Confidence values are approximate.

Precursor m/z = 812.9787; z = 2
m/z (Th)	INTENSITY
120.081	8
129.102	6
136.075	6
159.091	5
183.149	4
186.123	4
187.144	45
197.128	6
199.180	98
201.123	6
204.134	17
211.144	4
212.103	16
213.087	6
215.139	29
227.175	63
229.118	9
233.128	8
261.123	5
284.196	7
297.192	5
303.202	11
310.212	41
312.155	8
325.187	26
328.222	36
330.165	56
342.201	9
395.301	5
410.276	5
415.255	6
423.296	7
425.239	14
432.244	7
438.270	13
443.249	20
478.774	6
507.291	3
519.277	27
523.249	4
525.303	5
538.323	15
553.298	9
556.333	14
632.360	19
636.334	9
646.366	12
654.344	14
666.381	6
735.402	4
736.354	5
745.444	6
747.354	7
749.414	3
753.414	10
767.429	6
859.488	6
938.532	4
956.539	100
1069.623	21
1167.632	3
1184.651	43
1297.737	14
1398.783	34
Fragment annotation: [(204.134, "y2 +GK"), (303.202, "y3 +V"), (432.244, "y4 +E"), (519.277, "y5 +S"), (632.360, "y6 +L"), (745.444, "y7 +I"), (859.488, "y8 +N"), (956.539, "y9 +P"), (478.774, "y9(2+)"), (1069.623, "y10 +L"), (1184.651, "y11 +D"), (1297.737, "y12 +I"), (1398.783, "y13 +T"), (227.175, "b2 +II"), (328.222, "b3 +T"), (556.333, "b5 +ID"), (129.102, "y1-H2O"), (186.123, "y2-H2O"), (938.532, "y9-H2O"), (1167.632, "y11-NH3"), (310.212, "b3-H2O"), (423.296, "b4-H2O"), (538.323, "b5-H2O"), (199.180, "a2"), (183.149, "internal LP-CO"), (187.144, "internal IT-CO"), (197.128, "internal IT-H2O"), (201.123, "internal LS"), (211.144, "internal LP"), (212.103, "internal PN"), (215.139, "internal IT"), (229.118, "internal ID"), (312.155, "internal TID-H2O"), (325.187, "internal LPN"), (330.165, "internal TID"), (342.201, "internal IDL"), (438.270, "internal LPNI"), (443.249, "internal ITID"), (525.303, "internal PNILS"), (654.344, "internal PNILSE")]
ID: IITIDLPNILSEVGK [0.99]
Modifications: none | Calculated mass: 1623.9447 Da | Error: -1.2 ppm | Bonds covered: 12 of 14 | Protein match: Aspartyl/glutamyl-tRNA(Asn/Gln) amidotransferase subunit B (gatB, B5Y6U9) | Organism: Coprothermobacter proteolyticus

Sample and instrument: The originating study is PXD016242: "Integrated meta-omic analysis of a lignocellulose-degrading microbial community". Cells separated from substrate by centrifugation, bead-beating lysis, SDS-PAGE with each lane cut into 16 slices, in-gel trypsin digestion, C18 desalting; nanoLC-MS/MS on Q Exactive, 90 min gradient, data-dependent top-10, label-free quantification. Recorded for this sample: organism: SEM1b microbial consortium (Ruminiclostridium thermocellum, Coprothermobacter proteolyticus, Methanothermobacter thermautotrophicus and others); material: cells from culture; medium: spruce cellulose medium; time: 18 h. Digestion protease: trypsin. Mass spectrometer Q Exactive, fragmentation HCD.